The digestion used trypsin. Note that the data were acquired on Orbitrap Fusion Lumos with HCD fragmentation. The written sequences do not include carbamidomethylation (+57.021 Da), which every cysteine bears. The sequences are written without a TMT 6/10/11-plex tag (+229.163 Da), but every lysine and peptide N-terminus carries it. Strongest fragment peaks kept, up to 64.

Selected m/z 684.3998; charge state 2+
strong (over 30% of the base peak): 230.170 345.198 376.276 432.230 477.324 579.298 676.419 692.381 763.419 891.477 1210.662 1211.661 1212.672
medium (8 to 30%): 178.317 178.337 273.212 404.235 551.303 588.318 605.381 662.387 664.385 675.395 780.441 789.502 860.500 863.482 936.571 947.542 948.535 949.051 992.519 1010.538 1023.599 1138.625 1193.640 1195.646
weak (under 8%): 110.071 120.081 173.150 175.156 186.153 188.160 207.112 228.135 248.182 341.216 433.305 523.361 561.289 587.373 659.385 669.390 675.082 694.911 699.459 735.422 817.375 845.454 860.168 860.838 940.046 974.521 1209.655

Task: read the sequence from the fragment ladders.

Taking the precursor at m/z 684.3998 with its charge of 2+, we get a neutral mass of 1366.785 Da.

We read the y series from the C-terminus, starting from water plus a proton (19.018):
y1 376.276: +357.258 = K(+229.16)
y2 477.324: +101.048 = T
y3 605.381: +128.057 = Q
y4 676.419: +71.038 = A
y5 789.502: +113.083 = L/I
y6 936.571: +147.069 = F
y7 1023.599: +87.028 = S
Intact peptide (MH+) less the final y ion: 344.19 = D with the terminal +229.16

With a proton (1.007) as the starting point, the b ladder from the N-terminus reads:
b1 345.198: +344.191 = D with the terminal +229.16
b2 432.230: +87.032 = S
b3 579.298: +147.068 = F
b4 692.381: +113.083 = L/I
b5 763.419: +71.038 = A
b6 891.477: +128.058 = Q
b7 992.519: +101.042 = T
Interval from the last b ion to the full peptide (MH+ less H2O): 357.26 = K(+229.16)

Peptide matched to the spectrum: DSFLAQTK, computed mass 1366.786 Da. Caveat: nothing in these steps tells L from I.

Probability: 99%
Peak identities: 120.08 (Imm-F), 230.17 (intact tag), 345.20 (b1), 376.28 (y1), 404.24 (a2), 432.23 (b2), 477.32 (y2), 551.30 (a3), 561.29 (b3-H2O), 579.30 (b3), 587.37 (y3-H2O), 605.38 (y3), 664.39 (a4), 675.40 (precursor-H2O(2+)), 676.42 (y4), 692.38 (b4), 735.42 (a5), 763.42 (b5), 789.50 (y5), 863.48 (a6), 891.48 (b6), 936.57 (y6), 974.52 (b7-H2O), 992.52 (b7), 1023.60 (y7)